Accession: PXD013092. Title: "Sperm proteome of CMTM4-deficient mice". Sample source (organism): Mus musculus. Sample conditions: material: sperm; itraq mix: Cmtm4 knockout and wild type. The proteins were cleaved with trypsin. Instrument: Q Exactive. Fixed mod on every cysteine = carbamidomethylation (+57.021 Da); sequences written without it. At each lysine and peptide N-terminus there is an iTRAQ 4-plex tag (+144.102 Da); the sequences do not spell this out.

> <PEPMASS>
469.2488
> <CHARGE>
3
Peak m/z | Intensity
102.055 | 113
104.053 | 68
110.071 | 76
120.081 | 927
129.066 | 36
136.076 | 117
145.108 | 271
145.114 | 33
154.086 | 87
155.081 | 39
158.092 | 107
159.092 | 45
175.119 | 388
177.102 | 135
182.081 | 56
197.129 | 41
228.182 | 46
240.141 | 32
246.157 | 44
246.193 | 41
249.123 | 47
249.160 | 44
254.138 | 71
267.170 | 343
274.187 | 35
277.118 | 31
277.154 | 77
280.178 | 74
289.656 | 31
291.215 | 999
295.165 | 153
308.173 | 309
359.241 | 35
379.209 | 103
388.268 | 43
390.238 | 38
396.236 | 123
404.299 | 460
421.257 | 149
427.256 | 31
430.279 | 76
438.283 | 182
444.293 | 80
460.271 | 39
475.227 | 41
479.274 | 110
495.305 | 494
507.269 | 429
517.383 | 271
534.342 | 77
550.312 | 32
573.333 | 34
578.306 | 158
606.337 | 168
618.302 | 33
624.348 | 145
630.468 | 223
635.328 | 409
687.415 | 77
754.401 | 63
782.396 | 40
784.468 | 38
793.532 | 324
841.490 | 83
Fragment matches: 291.215 -> y1, 120.081 -> imm F, 495.305 -> y3, 507.269 -> b3, 635.328 -> b5, 308.173 -> b1, 145.108 -> whole tag, 438.283 -> y2, 606.337 -> y4-H2O, 578.306 -> b4, 421.257 -> y2-NH3, 624.348 -> y4, 136.076 -> imm Y, 102.055 -> imm E, 479.274 -> a3, 379.209 -> b2, 280.178 -> a1, 754.401 -> a6, 249.123 -> int(FE-CO), 782.396 -> b6, 129.066 -> int(AG), 274.187 -> y1-NH3, 618.302 -> b5-NH3, 550.312 -> a4, 277.118 -> int(FE)
Candidate peptides:
1) YAQAGFEGFK, probability 99%
Calculated monoisotopic mass: 1404.7281 Da; Mass error: -2.5 ppm; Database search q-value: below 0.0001; Protein match: U5 small nuclear ribonucleoprotein 200 kDa helicase (Snrnp200, Q6P4T2)